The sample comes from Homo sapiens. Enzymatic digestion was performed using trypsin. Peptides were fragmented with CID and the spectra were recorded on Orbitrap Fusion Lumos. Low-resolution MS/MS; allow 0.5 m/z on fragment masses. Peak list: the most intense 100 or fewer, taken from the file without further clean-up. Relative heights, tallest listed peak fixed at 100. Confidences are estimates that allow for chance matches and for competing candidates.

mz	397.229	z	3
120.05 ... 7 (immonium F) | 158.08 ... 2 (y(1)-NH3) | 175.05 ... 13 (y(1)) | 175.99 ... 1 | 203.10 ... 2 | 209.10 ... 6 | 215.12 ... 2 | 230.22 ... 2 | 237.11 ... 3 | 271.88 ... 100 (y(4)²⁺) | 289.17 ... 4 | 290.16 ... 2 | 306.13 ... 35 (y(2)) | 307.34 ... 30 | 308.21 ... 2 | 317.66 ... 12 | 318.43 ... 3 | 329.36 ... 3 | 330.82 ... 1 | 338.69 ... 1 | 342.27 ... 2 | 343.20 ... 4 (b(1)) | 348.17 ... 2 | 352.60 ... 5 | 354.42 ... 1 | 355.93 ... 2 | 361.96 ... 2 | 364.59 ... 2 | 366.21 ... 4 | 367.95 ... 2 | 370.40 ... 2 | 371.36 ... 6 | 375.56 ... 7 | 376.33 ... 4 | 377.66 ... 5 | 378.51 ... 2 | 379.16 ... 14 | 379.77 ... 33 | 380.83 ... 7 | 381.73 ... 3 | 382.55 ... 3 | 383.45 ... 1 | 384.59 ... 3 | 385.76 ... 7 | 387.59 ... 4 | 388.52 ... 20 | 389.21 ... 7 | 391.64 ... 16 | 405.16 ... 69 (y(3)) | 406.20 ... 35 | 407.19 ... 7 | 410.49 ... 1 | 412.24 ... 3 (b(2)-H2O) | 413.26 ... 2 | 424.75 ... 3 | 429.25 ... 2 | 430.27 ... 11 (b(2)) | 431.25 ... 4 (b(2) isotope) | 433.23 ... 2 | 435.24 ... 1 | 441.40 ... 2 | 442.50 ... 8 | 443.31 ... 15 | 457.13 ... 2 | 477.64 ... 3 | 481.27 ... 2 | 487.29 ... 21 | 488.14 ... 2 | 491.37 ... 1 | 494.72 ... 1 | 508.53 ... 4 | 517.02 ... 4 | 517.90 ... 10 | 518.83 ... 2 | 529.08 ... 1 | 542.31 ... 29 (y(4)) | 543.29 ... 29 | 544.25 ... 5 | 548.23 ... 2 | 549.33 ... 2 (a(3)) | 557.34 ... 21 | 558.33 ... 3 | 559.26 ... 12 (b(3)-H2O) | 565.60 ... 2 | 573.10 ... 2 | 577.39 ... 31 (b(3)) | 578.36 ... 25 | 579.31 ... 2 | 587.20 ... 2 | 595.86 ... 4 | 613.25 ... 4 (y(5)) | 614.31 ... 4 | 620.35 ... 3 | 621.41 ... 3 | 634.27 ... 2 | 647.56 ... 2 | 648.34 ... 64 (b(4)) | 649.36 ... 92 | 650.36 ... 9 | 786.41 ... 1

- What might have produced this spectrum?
  (+229.16)-LSFAHVMR 99%